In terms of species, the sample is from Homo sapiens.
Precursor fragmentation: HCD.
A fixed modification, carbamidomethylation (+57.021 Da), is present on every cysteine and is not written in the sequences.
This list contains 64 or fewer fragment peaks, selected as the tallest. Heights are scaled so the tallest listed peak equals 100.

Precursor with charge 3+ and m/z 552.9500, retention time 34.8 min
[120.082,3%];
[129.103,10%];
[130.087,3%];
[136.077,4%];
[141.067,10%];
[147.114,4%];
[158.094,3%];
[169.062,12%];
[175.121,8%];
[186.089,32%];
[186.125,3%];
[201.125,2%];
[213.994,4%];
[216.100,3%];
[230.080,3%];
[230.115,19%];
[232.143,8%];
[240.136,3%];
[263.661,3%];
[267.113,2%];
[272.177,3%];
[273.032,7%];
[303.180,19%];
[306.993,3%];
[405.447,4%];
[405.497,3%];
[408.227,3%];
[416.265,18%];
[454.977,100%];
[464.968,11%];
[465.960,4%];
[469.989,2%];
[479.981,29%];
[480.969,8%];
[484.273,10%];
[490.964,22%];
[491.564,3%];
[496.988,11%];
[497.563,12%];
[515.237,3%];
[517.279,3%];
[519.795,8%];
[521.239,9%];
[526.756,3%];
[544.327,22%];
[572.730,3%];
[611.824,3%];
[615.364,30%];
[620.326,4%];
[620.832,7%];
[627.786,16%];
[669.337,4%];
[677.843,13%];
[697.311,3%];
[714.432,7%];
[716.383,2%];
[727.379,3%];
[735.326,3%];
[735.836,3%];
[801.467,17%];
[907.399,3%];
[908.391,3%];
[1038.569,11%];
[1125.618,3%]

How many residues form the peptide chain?
17 amino acid residues.

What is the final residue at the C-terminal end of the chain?
R = arginine.

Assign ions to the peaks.
y1 +R	175.121
y2 +G	232.143
y3 +A	303.180
y4 +L	416.265
y5 +Q	544.327
y6 +A	615.364
y7 +V	714.432
y8 +S	801.467
b2 +AN	186.089
y10-18(2+)	484.273
y11-18	1038.569
y11-18(2+)	519.795
y12-18	1125.618
y13-18(2+)	620.326
y14-18(2+)	677.843
y15-18(2+)	727.379
b2-17	169.062
a2	158.094

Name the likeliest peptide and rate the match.
ANVDNSASPSVAQLAGR
Confidence: almost certain

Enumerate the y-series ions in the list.
y1, y2, y3, y4, y5, y6, y7 and y8.

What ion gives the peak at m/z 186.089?
The signal at m/z 186.089 corresponds to b2, namely the first 2 residues (AN), charge 1+.